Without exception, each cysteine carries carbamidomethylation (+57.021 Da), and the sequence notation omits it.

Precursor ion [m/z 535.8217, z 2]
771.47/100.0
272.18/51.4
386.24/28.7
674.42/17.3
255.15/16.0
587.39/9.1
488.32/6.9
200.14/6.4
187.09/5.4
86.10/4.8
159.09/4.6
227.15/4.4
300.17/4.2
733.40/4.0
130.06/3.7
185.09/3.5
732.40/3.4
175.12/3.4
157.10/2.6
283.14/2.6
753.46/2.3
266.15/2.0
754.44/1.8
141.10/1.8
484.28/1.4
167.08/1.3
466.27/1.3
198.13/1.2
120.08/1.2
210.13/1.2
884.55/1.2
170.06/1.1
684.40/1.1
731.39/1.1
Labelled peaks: 86.10 (Imm-L/I) | 157.10 (PS-CO internal) | 159.09 (Imm-W) | 167.08 (PS-H2O internal) | 175.12 (y1) | 185.09 (PS internal) | 272.18 (a2) | 300.17 (b2) | 386.24 (y7 2+) | 484.28 (PSVSL internal) | 488.32 (y4) | 587.39 (y5) | 674.42 (y6) | 753.46 (y7-H2O) | 754.44 (y7-NH3) | 771.47 (y7) | 884.55 (y8)
Top candidate: WIPSVSLIR
Confidence: near certain, 99%
PTMs: none; Formula: C51H83N13O12; Theoretical neutral mass: 1069.6284 Da; Mass error: +0.4 ppm; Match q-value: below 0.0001; Source protein: ABC transporter G member 7 (KIW84_065945, A0A9D5A819); Measured neutral mass: 1069.629 Da

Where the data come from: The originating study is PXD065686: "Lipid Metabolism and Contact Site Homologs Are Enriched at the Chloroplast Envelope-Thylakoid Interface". The analysed material came from Lathyrus oleraceus. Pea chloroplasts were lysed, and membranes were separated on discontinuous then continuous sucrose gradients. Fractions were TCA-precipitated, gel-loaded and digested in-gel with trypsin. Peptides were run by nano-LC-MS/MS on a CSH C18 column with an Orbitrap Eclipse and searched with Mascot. Sample conditions: material: chloroplast membrane fraction; extract: sucrose gradient membrane fraction, in-gel tryptic digest. Protein cleavage by trypsin. Note that the instrument was Orbitrap Eclipse.